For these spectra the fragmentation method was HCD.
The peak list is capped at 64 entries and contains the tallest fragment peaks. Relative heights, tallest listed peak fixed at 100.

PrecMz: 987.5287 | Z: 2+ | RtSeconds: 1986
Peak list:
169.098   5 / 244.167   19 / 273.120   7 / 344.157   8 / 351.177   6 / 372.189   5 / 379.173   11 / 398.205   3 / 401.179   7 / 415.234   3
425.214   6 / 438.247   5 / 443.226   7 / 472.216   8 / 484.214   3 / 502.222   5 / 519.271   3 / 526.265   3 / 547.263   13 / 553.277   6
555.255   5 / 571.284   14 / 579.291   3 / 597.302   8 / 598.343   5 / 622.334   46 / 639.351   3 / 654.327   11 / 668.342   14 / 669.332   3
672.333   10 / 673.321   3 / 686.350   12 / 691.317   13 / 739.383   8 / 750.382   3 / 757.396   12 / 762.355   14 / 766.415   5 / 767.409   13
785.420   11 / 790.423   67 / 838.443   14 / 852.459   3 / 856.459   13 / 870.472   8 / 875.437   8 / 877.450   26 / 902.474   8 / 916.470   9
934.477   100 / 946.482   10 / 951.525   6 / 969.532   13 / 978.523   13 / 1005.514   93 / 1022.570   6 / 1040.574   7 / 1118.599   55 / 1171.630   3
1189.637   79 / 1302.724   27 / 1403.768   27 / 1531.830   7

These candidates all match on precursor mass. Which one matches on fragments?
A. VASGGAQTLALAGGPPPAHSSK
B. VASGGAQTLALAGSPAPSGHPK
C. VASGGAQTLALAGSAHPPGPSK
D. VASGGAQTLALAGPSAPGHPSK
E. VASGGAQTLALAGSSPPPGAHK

B fits best. Compare the matched b and y ions: 18 for A, 22 for B, 19 for C, 19 for D and 19 for E.

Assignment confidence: 99%
Annotation: int(PA) 169.098; y2 244.167; int(ASGG) 273.120; b5 372.189; int(PSGH) 379.173; a6 415.234; b6-H2O 425.214; y4 438.247; b6 443.226; int(PAPSGH) 547.263; b7-H2O 553.277; b7 571.284; y6 622.334; b8-H2O 654.327; b8 672.333; y16++ 766.415; b9-H2O 767.409; b9 785.420; y8 790.423; b10-H2O 838.443; b10 856.459; y9 877.450; y20++ 902.474; y10-H2O 916.470; y10 934.477; b11-H2O 951.525; b11 969.532; prec-H2O++ 978.523; y11 1005.514; b12-H2O 1022.570; b12 1040.574; y12 1118.599; y13-H2O 1171.630; y13 1189.637; y14 1302.724; y15 1403.768; y16 1531.830